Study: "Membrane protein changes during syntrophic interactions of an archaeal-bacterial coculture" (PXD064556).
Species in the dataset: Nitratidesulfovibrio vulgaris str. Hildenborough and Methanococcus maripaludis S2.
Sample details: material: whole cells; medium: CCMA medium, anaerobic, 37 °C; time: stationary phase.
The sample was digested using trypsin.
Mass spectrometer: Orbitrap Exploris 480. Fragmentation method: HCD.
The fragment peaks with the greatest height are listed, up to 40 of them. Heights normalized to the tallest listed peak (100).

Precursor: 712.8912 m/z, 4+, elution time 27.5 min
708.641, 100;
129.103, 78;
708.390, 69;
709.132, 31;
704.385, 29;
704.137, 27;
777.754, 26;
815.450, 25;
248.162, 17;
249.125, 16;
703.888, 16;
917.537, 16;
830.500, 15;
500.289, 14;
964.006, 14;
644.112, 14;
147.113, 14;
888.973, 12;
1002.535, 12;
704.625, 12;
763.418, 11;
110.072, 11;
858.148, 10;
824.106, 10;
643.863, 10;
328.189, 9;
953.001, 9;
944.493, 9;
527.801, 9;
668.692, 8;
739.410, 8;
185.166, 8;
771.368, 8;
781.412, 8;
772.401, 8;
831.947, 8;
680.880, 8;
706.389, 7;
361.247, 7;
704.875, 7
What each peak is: y1 147.11, y2 248.16, y3 361.25, y8 830.50, y9 917.54, y10++ 527.80, y14++ 763.42, y15++ 831.95, y16++ 888.97, y17++ 953.00, y18++ 1002.54, y18+++ 668.69, y19+++ 706.39, y20+++ 739.41, y21+++ 777.75, y22+++ 815.45, y23+++ 858.15, y23++++ 643.86, y1-H2O 129.10, y13-H2O++ 704.88, y17-NH3++ 944.49, b4-H2O 500.29, a2 249.13, precursor-H2O++++ 708.39, IDV internal 328.19, Imm-H 110.07, y23++++ isotope 644.11, precursor-H2O++++ isotope 708.64
Suggested sequence: EFKIDVIVQNHVEKDHSGALVEITK (confident, 99%)
Chemical formula: C127H206N34O40 | Precursor error: +7.9 ppm | Matched intensity: 76% | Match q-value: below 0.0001 | Residues the ladder does not order: E1-F2, V12-D15, G18-E22